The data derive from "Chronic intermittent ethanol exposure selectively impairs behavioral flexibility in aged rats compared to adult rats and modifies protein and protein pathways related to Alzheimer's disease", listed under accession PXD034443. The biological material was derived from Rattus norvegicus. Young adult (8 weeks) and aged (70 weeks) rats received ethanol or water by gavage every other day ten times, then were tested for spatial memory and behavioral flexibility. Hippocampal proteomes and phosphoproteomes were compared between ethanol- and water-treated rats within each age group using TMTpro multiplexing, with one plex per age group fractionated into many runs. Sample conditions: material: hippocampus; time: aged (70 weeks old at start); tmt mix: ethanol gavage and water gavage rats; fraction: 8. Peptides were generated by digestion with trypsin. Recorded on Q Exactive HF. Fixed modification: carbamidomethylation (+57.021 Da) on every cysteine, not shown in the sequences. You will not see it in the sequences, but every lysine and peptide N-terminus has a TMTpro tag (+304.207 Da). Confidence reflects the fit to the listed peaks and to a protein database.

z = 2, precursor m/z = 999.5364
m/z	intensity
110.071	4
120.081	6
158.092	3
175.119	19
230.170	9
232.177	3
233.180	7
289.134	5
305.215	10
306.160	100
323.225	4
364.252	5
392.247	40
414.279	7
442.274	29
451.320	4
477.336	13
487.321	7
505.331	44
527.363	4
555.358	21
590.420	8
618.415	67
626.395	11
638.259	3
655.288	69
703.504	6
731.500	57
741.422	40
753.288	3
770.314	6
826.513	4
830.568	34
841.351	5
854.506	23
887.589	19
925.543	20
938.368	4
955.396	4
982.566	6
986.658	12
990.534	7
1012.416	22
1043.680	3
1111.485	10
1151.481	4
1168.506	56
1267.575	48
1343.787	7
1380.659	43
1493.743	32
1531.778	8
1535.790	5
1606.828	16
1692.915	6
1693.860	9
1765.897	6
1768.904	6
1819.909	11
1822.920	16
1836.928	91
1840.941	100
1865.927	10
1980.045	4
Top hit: SIIIVGVGNADFSDMR
Estimated probability: 99%
Elemental formula: C81[13C]7H145N21[15N]2O27S
Monoisotopic mass: 1997.0577 Da
Matched intensity: 64%
Backbone bonds with an ion: 13 of 15
Species: Rattus norvegicus
Neutral mass: 1997.058 Da
Peak identities: 120.081 [immonium F], 158.092 [y1-NH3], 175.119 [y1], 289.134 [y2-NH3], 305.215 [cleaved tag], 306.160 [y2], 364.252 [a1], 392.247 [b1], 477.336 [a2], 487.321 [b2-H2O], 505.331 [b2], 590.420 [a3], 618.415 [b3], 638.259 [y5-NH3], 655.288 [y5], 703.504 [a4], 731.500 [b4], 753.288 [y6-NH3], 770.314 [y6], 830.568 [b5], 841.351 [y7], 887.589 [b6], 938.368 [y8-NH3], 955.396 [y8], 986.658 [b7], 990.534 [precursor-H2O^2], 1012.416 [y9], 1043.680 [b8], 1111.485 [y10], 1151.481 [y11-NH3], 1168.506 [y11], 1267.575 [y12], 1343.787 [b11], 1380.659 [y13], 1493.743 [y14], 1606.828 [y15], 1692.915 [b14]